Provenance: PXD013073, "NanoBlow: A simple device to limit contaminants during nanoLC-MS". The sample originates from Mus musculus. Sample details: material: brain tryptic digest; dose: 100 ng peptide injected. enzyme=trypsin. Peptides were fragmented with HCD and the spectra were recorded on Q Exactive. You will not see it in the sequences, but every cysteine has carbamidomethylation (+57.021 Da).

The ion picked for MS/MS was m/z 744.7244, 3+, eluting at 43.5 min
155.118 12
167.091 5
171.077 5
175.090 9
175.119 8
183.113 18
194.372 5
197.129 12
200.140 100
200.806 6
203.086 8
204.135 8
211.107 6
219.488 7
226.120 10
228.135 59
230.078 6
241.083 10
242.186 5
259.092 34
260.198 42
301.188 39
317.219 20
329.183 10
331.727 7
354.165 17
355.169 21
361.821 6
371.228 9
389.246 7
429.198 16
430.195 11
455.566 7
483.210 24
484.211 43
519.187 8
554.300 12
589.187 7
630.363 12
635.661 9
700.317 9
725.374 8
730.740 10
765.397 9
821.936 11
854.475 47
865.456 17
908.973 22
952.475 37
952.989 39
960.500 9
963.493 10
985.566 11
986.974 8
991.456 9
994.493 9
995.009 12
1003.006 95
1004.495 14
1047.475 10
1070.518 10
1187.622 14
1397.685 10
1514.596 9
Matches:
* NLTSSSLNDISDKPEKDQLK (strong)
Modifications: none
Elemental formula: C93H158N26O37
Theoretical neutral mass: 2231.1281 Da
Error: +10.4 ppm
Explained intensity: 47%
Taxon: Mus musculus
Precursor neutral mass: 2231.151 Da
Residues the ladder does not order: N1-L2, N8-I10, S11-D12, K13-Q18, L19-K20
Peak annotations: 200.140: a2; 211.107: b2-NH3; 228.135: b2; 230.078: int(ND); 242.186: y2-H2O; 260.198: y2; 301.188: a3; 329.183: b3; 371.228: y3-NH3; 430.195: int(SLND); 765.397: y13++; 821.936: y14++; 865.456: y15++; 908.973: y16++; 952.475: y17++; 985.566: y8; 986.974: b18++; 994.493: y18-NH3++; 1003.006: y18++; 1187.622: y10